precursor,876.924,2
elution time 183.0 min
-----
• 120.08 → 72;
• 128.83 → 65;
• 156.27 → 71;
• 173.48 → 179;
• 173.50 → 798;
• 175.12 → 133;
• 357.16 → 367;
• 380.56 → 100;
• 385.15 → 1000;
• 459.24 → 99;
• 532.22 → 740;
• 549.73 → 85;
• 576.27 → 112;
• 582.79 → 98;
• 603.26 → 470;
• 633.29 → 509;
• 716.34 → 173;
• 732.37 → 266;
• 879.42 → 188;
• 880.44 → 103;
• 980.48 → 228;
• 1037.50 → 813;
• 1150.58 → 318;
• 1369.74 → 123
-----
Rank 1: C[+39.9949]AAVFALGTFVGNSAER
Assignment confidence: moderate, 70%
Measured neutral mass: 1751.833 Da
Assigned peaks:
385.15 → b4
1037.50 → y10
532.22 → b5
633.29 → y6
603.26 → b6
357.16 → a4
1150.58 → y11
732.37 → y7
980.48 → y9
879.42 → y8
716.34 → b7
175.12 → y1
576.27 → y5
120.08 → F immonium

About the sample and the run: Origin (species): Mus musculus. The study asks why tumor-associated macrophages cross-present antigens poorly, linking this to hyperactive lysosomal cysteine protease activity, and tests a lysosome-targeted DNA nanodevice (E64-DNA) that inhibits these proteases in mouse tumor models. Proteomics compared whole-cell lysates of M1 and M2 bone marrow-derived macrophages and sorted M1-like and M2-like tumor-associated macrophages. The enzyme used for digestion was trypsin. Acquisition details: instrument Orbitrap Fusion Lumos, fragmentation HCD.